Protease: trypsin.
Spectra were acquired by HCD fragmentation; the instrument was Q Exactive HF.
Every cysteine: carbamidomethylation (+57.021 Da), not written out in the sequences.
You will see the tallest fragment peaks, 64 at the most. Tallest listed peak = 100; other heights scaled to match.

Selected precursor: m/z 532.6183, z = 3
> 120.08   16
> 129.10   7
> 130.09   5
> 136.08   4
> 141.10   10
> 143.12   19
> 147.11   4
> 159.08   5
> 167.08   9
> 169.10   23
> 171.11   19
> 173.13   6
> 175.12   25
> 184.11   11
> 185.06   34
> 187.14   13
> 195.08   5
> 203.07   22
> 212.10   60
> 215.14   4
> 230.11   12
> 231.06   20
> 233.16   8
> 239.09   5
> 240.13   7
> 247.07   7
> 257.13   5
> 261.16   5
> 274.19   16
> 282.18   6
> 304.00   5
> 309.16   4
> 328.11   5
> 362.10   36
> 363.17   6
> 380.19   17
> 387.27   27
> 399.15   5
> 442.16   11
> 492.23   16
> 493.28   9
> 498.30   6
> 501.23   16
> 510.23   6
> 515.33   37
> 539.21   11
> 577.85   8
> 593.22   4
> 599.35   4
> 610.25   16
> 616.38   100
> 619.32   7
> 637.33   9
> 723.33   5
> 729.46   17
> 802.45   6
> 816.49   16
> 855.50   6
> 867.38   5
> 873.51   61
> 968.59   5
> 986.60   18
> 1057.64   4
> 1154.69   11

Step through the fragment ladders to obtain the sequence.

Precursor m/z 532.6183 at 3+ works out to 1594.833 Da neutral mass.

y series read C-terminus first; origin at water plus a proton (19.018):
y1 175.12: +156.10 = R
y2 274.19: +99.07 = V
y3 387.27: +113.08 = L/I
y4 515.33: +128.06 = Q
y5 616.38: +101.05 = T
y6 729.46: +113.08 = L/I
y7 816.49: +87.03 = S
y8 873.51: +57.02 = G
y9 986.60: +113.09 = L/I
y10 1057.64: +71.04 = A
y11 1154.69: +97.05 = P
Beyond the last y ion, up to the whole peptide (MH+): 441.15 = a gap, left open

b series, read from the N-terminus, beginning at a proton (1.007):
b2 231.06: +230.05 = tentatively D + D
b3 328.11: +97.05 = P
b4 442.16: +114.05 = N
b5 539.21: +97.05 = P
b6 610.25: +71.04 = A
b7 723.33: +113.08 = L/I
b9 867.38: +144.05 = possibly G + S

The steps fix <gap 230.05>PNPALGSLTQLVR, where a mass stands for residues that they leave open. L = Leu or Ile.

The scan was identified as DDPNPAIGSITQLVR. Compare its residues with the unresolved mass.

230.05: DD, 230.054 by calculation
Its calculated mass is 1594.831 Da, and the precursor gives 1594.833.

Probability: 99%
Peak identities:
175.12,y1
274.19,y2
387.27,y3
515.33,y4
616.38,y5
729.46,y6
816.49,y7
873.51,y8
986.60,y9
1057.64,y10
1154.69,y11
577.85,y11^2+
231.06,b2
328.11,b3
442.16,b4
539.21,b5
610.25,b6
723.33,b7
867.38,b9
498.30,y4-17
599.35,y5-17
855.50,y8-18
968.59,y9-18
593.22,b6-17
203.07,a2
141.10,int. PA-28
143.12,int. IG-28
169.10,int. PA
171.11,int. IG
184.11,int. PN-28
187.14,int. IT-28
212.10,int. PN
215.14,int. IT
230.11,int. TQ
282.18,int. PAI
309.16,int. PNP
380.19,int. PNPA
493.28,int. PNPAI